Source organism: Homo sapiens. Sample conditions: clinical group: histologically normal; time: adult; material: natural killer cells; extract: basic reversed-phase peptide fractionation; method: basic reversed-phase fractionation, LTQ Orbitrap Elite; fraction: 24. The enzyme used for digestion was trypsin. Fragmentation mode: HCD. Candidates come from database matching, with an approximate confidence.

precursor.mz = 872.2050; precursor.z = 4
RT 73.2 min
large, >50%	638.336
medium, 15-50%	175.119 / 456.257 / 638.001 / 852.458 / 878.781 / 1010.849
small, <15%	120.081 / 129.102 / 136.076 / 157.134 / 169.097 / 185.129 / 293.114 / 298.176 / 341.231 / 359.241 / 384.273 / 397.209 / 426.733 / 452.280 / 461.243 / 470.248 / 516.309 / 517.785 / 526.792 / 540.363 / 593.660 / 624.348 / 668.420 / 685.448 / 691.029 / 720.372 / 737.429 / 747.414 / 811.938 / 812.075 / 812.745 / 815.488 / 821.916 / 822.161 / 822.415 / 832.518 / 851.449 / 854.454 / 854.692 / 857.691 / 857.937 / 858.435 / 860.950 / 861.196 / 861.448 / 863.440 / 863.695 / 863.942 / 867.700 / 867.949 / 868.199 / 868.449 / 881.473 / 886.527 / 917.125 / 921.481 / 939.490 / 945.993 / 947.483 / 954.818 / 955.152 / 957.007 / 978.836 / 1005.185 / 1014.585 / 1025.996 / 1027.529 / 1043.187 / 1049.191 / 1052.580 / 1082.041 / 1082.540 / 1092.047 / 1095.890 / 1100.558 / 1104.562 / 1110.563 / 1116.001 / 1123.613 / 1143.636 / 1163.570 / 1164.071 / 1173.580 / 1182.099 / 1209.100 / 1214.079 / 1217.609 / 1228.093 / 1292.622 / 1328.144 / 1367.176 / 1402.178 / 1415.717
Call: ALRDPALDSLAYEYEREGLYEQAFQLLRR
Est. probability: 99%
Chemical formula: C156H241N43O48 | Precursor error: +4.9 ppm | Explained intensity: 61% | Cleavages seen: 21 of 28 | Protein's organism: Homo sapiens | Observed mass: 3484.791 Da | Residues the ladder does not order: A1-L2, P5-A6, Y14-E15, G18-L19, Q25-R28
Peaks accounted for:
immonium F 120.081
immonium Y 136.076
a2 157.134
internal-PA 169.097
y1 175.119
b2 185.129
internal-YE 293.114
b3 341.231
internal-DPAL 397.209
b8++ 426.733
y7++ 452.280
b4 456.257
b9-H2O++ 461.243
b9++ 470.248
y8++ 516.309
b10-H2O++ 517.785
b10++ 526.792
y4-NH3 540.363
y14+++ 593.660
b6 624.348
y5-NH3 668.420
y5 685.448
y16+++ 691.029
b7 737.429
y12++ 747.414
y13++ 811.938
y19+++ 812.075
y6-NH3 815.488
y6 832.518
b8 852.458
prec-H2O++++ 867.700
prec-NH3++++ 867.949
prec-NH3++++ M+1 868.199
prec-NH3++++ M+2 868.449
y21+++ 878.781
y14-NH3++ 881.473
y7-NH3 886.527
y22+++ 917.125
b9-H2O 921.481
b9 939.490
y15-NH3++ 945.993
y23+++ 954.818
y23+++ M+1 955.152
y25+++ 1010.849
y8-NH3 1014.585
y16-NH3++ 1027.529
y26+++ 1049.191
b10 1052.580
b19++ 1082.041
b19++ M+1 1082.540
y17-NH3++ 1092.047
y17++ 1100.558
b28+++ 1104.562
b11 1123.613
y9-NH3 1143.636
b20++ 1163.570
b20++ M+1 1164.071
y18-NH3++ 1173.580
y18++ 1182.099
y19-NH3++ 1209.100
y19++ 1217.609
b21++ 1228.093
b13 1415.717